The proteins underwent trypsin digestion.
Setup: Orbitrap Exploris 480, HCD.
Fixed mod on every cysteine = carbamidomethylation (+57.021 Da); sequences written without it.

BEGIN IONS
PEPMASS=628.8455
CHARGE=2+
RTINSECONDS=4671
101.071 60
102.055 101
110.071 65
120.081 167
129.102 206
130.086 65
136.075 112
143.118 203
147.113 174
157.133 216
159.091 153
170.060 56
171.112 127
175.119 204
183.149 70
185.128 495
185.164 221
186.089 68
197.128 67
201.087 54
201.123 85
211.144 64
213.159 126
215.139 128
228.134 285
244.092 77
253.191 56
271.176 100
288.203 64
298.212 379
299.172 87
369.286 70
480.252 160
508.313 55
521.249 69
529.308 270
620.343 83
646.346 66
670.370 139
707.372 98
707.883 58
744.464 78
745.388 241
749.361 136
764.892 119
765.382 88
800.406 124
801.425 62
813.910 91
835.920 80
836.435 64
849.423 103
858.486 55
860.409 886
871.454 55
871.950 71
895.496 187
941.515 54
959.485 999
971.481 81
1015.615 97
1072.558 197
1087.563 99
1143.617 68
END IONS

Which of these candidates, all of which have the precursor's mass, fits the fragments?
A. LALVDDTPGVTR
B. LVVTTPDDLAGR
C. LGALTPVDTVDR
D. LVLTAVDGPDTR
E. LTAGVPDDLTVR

Final answer: A, LALVDDTPGVTR. Per candidate, the matched b and y ions number 9 for A, 3 for B, 4 for C, 3 for D and 3 for E.

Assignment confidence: firm
Fragment matches:
- 959.485: y9
- 860.409: y8
- 185.128: b2
- 298.212: b3
- 529.308: y5
- 745.388: y7
- 185.164: int. LV-CO
- 157.133: a2
- 175.119: y1
- 1072.558: y10
- 213.159: int. LV
- 201.123: int. VT
- 1143.617: y11